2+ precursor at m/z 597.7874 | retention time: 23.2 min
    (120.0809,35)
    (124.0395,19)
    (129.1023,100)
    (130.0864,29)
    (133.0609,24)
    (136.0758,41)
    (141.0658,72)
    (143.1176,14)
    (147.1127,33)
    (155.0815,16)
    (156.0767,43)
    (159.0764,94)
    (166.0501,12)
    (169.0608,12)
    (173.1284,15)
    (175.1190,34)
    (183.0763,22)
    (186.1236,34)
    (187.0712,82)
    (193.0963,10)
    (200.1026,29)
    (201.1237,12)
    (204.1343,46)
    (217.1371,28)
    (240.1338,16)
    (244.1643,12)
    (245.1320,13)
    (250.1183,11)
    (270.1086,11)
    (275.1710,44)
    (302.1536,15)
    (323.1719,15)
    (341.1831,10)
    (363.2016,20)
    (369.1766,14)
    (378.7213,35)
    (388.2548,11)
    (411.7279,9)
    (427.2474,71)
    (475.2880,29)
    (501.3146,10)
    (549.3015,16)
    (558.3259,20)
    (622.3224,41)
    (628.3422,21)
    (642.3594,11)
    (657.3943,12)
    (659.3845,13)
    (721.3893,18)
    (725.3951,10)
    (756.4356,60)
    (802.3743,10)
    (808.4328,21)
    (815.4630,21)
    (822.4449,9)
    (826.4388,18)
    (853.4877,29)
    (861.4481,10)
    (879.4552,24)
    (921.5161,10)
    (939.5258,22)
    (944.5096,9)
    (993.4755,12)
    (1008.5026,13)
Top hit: GEEGTVM(+15.99)SLAGK (firm)
PTMs: oxidation on M7 | Monoisotopic mass: 1193.5598 Da | Matched intensity: 42% | Cleavages seen: 10 of 11 | Protein match: Mitochondrial import receptor subunit TOM40 homolog (Tomm40, Q9QYA2) | Location: 242-253 | Peptide ends: one end was not made by the enzyme | Residues whose order the peaks leave open: G1-E2
Peak identities: 147.11 (y1), 204.13 (y2), 275.17 (y3), 388.25 (y4), 475.29 (y5), 622.32 (y6), 721.39 (y7), 822.44 (y8), 879.46 (y9), 1008.50 (y10), 187.07 (b2), 129.10 (y1-H2O), 130.09 (y1-NH3), 186.12 (y2-H2O), 558.33 (y6-CH4SO), 657.39 (y7-CH4SO), 815.46 (y9-CH4SO), 861.45 (y9-H2O), 944.51 (y10-CH4SO), 169.06 (b2-H2O), 159.08 (a2)

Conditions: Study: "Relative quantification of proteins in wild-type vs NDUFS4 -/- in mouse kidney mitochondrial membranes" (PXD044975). Taxon: Mus musculus. Experimental condition: material: kidney mitochondrial membranes; genotype: wild type; health: healthy; time: age 4-5 weeks. Peptides were produced with trypsin as the protease. The measurements used Q Exactive HF as the mass spectrometer and HCD for fragmentation.